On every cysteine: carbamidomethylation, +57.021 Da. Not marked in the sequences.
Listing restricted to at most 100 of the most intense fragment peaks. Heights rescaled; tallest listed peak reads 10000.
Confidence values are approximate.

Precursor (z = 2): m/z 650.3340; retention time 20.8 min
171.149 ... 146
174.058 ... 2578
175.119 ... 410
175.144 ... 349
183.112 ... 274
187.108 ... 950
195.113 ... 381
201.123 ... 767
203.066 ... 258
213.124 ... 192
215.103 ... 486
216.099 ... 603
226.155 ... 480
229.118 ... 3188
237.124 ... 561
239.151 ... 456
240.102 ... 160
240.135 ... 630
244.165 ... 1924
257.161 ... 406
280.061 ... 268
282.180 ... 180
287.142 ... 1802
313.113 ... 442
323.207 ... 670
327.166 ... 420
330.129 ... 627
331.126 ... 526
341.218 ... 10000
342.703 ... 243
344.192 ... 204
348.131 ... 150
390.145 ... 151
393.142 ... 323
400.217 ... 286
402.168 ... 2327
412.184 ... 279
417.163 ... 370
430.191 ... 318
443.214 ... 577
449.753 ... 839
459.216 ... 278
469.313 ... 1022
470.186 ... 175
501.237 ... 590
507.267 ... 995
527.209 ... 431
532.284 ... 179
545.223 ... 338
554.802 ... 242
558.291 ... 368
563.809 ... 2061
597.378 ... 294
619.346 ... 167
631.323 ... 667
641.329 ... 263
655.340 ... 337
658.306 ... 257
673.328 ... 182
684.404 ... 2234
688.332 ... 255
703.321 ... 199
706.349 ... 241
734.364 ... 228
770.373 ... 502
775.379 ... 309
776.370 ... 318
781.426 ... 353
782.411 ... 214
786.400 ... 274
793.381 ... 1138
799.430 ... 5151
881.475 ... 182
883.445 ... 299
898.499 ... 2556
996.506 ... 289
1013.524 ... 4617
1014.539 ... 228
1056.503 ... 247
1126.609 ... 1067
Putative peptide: [+42.0106]-MLDVDSQKPPK
Confidence: confident, 99%
PTMs: acetylation on the N-terminus | Molecular formula: C56H94N14O19S | Theoretical neutral mass: 1298.6540 Da | Precursor error: -0.5 ppm | Backbone bonds with an ion: 8 of 10 | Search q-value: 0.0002 | Neutral mass: 1298.653 Da | Order taken from the database: S6-Q7, P10-K11
Labelled peaks:
244.17,y2 +PK
341.22,y3 +P
469.31,y4 +K
684.40,y6 +SQ
342.70,y6++
799.43,y7 +D
400.22,y7++
898.50,y8 +V
449.75,y8++
1013.52,y9 +D
507.27,y9++
1126.61,y10 +L
563.81,y10++
174.06,b1 +[+42.0106]-M
287.14,b2 +L
402.17,b3 +D
501.24,b4 +V
1056.50,b9
226.16,y2-H2O
323.21,y3-H2O
781.43,y7-H2O
782.41,y7-NH3
881.48,y8-NH3
996.51,y9-NH3
554.80,y10-H2O++
641.33,precursor-H2O++
187.11,DV-CO internal
195.11,PP internal
201.12,LD-CO internal
203.07,DS internal
215.10,DV internal
216.10,SQ internal
229.12,LD internal
257.16,QK internal
313.11,DSQ-H2O internal
330.13,DVD internal
331.13,DSQ internal
344.19,SQK internal
417.16,DVDS internal
430.19,VDSQ internal
443.21,LDVD internal
459.22,DSQK internal

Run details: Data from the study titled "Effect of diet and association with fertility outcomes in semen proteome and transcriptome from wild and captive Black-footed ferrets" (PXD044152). Biological source: Mustela nigripes. Sample details: material: semen (pooled by diet group); method: C18 nanoLC 60 min, Orbitrap Exploris 480, data-dependent acquisition. Proteolysis: trypsin.